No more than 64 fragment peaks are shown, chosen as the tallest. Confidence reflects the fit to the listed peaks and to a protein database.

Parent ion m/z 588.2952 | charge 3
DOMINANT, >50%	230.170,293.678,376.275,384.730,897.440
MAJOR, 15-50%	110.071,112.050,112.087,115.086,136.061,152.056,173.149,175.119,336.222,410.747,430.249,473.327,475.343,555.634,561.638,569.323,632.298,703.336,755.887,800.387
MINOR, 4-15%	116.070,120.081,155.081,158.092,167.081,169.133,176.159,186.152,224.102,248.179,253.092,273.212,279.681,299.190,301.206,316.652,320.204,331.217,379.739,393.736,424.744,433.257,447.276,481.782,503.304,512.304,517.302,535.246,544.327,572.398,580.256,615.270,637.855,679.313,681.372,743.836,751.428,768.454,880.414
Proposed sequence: (+229.16)-AERLS(+79.97)PPAPSGSER (very strong)
PTMs: a TMT 6/10/11-plex tag on the N-terminus and phosphorylation on S5 | Molecular formula: C68[13C]4H121N21[15N]O27P | Calculated mass: 1761.8614 Da | Share of listed intensity explained: 54% | Precursor neutral mass: 1761.864 Da | Stretches of unproven order: L4-S5, S10-E13
Peaks accounted for: 175.12: y1, 535.25: y5, 632.30: y6, 316.65: y6^2, 703.34: y7, 800.39: y8, 897.44: y9, 301.21: b1, 430.25: b2, 293.68: b3^2, 158.09: y1-17, 615.27: y6-17, 880.41: y9-17, 580.26: y11-18^2, 569.32: b3-17, 768.45: b5-98, 384.73: b5-98^2, 433.26: b6-98^2, 481.78: b7-98^2, 517.30: b8-98^2, 637.86: b11-98^2, 681.37: b12-98^2, 273.21: a1, 555.63: precursor-98^3, 112.09: immonium R-17, 230.17: cleaved tag

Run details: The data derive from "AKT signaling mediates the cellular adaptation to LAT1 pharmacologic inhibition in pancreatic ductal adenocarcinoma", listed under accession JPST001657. Sample origin: Homo sapiens. The peptides come from proteins digested with trypsin. The instrument used was Q Exactive.